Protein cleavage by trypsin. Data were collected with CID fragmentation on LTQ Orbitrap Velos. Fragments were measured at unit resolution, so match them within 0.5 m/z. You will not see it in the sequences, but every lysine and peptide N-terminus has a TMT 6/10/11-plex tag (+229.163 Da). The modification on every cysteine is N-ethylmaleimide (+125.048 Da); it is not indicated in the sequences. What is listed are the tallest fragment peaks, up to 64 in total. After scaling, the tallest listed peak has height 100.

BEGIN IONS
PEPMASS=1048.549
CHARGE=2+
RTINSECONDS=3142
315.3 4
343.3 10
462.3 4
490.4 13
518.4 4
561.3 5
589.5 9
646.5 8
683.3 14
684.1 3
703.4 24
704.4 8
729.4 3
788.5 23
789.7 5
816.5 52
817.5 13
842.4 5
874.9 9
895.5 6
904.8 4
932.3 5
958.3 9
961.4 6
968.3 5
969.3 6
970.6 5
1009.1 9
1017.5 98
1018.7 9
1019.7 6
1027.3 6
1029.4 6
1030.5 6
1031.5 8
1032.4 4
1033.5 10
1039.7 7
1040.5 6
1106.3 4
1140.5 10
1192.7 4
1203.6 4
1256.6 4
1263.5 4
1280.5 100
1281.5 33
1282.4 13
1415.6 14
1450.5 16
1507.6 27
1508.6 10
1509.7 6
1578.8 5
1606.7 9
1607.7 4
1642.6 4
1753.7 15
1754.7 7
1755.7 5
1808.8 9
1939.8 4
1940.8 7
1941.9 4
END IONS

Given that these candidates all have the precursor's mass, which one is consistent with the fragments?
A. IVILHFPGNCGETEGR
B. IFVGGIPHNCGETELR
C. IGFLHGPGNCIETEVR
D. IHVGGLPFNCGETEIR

(B)

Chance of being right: 0.99
Peaks accounted for:
518.4: y4
932.3: y7
1280.5: y10
1450.5: y12
1507.6: y13
1606.7: y14
1753.7: y15
343.3: b1
490.4: b2
589.5: b3
646.5: b4
703.4: b5
816.5: b6
1578.8: b12
1808.8: b14
1029.4: y8-NH3
1263.5: y10-NH3
895.5: b7-H2O
315.3: a1
462.3: a2
561.3: a3
788.5: a6
1039.7: prec-H2O²⁺
817.5: b6 isotope
1281.5: y10 isotope
1508.6: y13 isotope
1607.7: y14 isotope
1754.7: y15 isotope